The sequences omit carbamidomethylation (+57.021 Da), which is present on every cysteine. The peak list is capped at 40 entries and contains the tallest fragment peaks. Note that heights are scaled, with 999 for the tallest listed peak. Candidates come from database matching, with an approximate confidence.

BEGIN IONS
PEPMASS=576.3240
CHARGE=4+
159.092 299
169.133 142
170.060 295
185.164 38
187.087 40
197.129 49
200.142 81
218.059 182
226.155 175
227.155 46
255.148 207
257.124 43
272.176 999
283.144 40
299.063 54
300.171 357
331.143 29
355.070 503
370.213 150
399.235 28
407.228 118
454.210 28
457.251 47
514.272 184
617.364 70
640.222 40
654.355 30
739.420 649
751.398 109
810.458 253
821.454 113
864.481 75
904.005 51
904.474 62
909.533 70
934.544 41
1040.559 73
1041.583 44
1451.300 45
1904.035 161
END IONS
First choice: WIVPPKDVDVIMVAPKGPGQR - 90%
Mods: none | Elemental formula: C106H172N28O27S | Error: +0.1 ppm | Matched intensity: 61% | Cleavages seen: 9 of 20 | Protein: Ketol-acid reductoisomerase (NADP(+)) (ilvC, A0A060HPS6) | Protein positions: 117-137 | Observed mass: 2301.267 Da | Order taken from the database: W1-I2, P5-I11, P15-K16, P18-R21
Fragment matches:
  272.176 a2
  739.420 y7
  300.171 b2
  159.092 immonium W
  810.458 y8
  514.272 y5
  226.155 int PK
  1904.035 y18
  370.213 y7++
  169.133 int VP-CO
  1040.559 y10
  909.533 y9
  904.005 y17++
  197.129 int VP
  457.251 y4
  399.235 b3

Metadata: The material is from Nitrososphaera viennensis EN76. Sample details: strain: EN76; material: cells; treatment: copper limitation (TETA chelator); time: 13 days; extract: TRIzol protein extract. The digest was prepared with trypsin. Which instrument? Q Exactive Plus. These are deconvoluted peaks, so an ion of higher charge, the precursor included, can appear at its 1+ m/z.